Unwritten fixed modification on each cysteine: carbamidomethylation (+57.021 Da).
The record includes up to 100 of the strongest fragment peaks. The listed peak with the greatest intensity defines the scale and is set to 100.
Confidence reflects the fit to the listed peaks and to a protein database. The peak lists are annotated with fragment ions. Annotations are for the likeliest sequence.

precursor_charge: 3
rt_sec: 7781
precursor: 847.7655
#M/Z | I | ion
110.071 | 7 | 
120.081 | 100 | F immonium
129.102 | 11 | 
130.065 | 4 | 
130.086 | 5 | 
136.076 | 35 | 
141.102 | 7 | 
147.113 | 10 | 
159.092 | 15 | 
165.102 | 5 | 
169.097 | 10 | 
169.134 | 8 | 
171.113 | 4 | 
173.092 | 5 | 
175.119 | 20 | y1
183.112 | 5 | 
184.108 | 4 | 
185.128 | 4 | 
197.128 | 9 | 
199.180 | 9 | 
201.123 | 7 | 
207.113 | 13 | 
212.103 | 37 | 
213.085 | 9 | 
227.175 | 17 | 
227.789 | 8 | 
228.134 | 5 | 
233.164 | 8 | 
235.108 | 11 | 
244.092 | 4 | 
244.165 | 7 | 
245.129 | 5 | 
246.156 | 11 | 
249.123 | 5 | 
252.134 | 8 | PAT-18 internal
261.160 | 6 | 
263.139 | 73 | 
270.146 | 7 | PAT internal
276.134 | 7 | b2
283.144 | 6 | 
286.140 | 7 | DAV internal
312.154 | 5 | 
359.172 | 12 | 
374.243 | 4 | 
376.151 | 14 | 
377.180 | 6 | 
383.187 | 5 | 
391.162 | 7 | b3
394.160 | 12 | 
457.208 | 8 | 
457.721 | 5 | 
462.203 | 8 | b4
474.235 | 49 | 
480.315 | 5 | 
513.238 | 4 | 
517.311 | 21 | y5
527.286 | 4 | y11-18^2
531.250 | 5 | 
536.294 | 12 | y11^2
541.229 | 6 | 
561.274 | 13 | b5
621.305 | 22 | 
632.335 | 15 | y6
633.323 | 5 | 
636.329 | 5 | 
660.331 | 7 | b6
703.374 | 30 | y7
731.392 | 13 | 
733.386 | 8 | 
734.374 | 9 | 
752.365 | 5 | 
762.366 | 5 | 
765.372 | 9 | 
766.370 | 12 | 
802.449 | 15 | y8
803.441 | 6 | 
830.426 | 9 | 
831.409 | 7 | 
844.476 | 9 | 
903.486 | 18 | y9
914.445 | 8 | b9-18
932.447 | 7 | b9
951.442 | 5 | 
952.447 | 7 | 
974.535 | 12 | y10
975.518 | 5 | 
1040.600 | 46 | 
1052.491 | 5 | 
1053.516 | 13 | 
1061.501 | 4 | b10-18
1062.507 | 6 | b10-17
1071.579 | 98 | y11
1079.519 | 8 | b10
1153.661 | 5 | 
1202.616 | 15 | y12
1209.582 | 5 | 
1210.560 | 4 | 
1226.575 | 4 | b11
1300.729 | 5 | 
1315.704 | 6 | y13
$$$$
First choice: FQDAVVANSFFIMPATVADATAVR
Confidence in the match: 99%
Modifications: none; Calculated monoisotopic mass: 2540.2733 Da; Share of listed intensity explained: 38%; Bonds covered: 17 of 23; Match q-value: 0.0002; Protein's organism: Mus musculus; Precursor neutral mass: 2540.275 Da; Stretches of unproven order: F1-Q2, A7-S9, A20-V23

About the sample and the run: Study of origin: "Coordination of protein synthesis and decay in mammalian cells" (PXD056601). The sample was obtained from Mus musculus. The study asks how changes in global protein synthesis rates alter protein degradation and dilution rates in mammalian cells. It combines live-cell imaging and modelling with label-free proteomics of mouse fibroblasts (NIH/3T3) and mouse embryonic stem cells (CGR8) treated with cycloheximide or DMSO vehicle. Enzyme used for proteolysis: trypsin. MS2 spectra: HCD, acquired on Orbitrap Exploris 480.